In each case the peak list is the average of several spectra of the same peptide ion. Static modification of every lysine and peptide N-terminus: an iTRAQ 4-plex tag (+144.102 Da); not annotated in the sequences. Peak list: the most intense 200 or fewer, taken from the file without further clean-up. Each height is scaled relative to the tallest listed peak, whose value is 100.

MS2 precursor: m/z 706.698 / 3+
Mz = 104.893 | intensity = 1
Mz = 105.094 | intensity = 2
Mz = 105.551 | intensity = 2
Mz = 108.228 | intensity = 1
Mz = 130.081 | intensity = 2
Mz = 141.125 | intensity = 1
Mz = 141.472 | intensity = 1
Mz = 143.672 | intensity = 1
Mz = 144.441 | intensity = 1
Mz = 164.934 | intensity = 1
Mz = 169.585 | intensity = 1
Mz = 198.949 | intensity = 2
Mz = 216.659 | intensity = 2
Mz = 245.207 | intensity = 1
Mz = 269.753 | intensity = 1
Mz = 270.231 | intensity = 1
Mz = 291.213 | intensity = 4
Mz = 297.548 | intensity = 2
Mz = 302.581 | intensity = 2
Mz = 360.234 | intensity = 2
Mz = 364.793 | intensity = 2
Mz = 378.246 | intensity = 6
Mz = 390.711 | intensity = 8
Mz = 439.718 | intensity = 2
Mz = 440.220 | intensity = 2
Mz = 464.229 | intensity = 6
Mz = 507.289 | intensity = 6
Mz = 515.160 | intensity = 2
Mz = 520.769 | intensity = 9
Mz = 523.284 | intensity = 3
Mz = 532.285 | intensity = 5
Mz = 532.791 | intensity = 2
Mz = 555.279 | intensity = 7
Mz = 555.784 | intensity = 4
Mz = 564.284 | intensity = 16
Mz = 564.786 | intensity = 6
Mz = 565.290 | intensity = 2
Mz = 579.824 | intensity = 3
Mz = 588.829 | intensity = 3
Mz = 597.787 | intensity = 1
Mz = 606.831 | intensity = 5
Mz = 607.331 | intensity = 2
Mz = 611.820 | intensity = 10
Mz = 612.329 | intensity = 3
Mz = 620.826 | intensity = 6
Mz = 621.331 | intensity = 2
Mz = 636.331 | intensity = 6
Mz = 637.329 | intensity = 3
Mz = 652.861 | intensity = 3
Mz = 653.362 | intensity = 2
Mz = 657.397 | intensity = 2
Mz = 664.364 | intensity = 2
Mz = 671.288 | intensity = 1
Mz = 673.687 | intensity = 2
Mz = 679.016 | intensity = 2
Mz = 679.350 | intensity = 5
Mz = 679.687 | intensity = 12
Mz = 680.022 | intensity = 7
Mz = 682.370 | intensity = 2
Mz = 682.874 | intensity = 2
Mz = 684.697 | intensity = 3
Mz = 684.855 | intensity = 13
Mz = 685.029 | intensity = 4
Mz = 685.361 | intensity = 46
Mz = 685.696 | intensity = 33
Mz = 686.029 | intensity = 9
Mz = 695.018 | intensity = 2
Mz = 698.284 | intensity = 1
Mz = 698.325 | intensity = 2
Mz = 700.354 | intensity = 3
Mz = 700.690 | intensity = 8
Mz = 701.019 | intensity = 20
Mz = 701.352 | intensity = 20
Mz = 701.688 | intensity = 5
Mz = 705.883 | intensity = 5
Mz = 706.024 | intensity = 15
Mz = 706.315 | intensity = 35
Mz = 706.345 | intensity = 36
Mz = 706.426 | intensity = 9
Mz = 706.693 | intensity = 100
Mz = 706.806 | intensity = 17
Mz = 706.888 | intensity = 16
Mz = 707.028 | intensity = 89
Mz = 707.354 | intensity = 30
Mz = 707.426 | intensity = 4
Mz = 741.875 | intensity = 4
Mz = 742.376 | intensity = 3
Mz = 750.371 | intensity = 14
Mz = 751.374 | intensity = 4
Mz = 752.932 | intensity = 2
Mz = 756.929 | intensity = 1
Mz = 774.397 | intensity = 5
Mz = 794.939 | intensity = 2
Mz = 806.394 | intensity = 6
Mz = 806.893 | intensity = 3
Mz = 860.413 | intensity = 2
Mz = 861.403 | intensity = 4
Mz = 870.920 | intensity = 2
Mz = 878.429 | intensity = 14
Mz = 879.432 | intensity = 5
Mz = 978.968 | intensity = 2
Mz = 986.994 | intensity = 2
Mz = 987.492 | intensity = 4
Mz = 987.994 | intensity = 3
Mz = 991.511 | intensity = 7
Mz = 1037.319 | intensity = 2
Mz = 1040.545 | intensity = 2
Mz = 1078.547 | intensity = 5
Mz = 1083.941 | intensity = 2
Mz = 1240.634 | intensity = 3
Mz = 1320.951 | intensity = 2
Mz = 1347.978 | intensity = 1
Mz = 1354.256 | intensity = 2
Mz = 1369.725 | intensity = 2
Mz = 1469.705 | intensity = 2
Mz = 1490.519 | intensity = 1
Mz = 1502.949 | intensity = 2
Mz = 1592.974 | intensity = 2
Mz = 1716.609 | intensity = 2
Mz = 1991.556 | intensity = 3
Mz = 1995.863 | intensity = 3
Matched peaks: y1 at 291.213, y2 at 378.246, y3 at 507.289, y4 at 636.331, y5 at 750.371, y6 at 878.429, y6++ at 439.718, y7 at 991.511, y8 at 1078.547, b4++ at 390.711, b5++ at 464.229, b6++ at 520.769, b7++ at 564.284, b8 at 1240.634, b8++ at 620.826, b9++ at 684.855, b10++ at 741.875, b11++ at 806.394, b12++ at 870.920, y2-H2O at 360.234, y6-H2O at 860.413, y6-NH3 at 861.403, b7-H2O++ at 555.279, b8-H2O++ at 611.820, precursor-CH4SO+++ at 685.361, precursor-H2O+++ at 700.690, precursor-NH3+++ at 701.019, precursor+++ at 706.693, y6++ 13C at 440.220, b7-H2O++ 13C at 555.784, b7++ 13C at 564.786, b7++ 13C2 at 565.290, b8-H2O++ 13C at 612.329, b8++ 13C at 621.331, y4 13C at 637.329, precursor-CH4SO+++ 13C at 685.696, precursor-CH4SO+++ 13C2 at 686.029, precursor-NH3+++ 13C at 701.352, precursor-NH3+++ 13C2 at 701.688, precursor+++ 13C at 707.028, precursor+++ 13C2 at 707.354, b10++ 13C at 742.376, y5 13C at 751.374, b11++ 13C at 806.893, y6 13C at 879.432
Peptide call: M(+15.99)KTDM(+15.99)LSLQNEESK
Match confidence: almost certain
Mods: oxidation on M1 and oxidation on M5
Matched intensity: 65%
Backbone bonds with an ion: 10 of 13
Residues the ladder does not order: M1-D4

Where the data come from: Organism: Plasmodium falciparum. The method of fragmentation was HCD.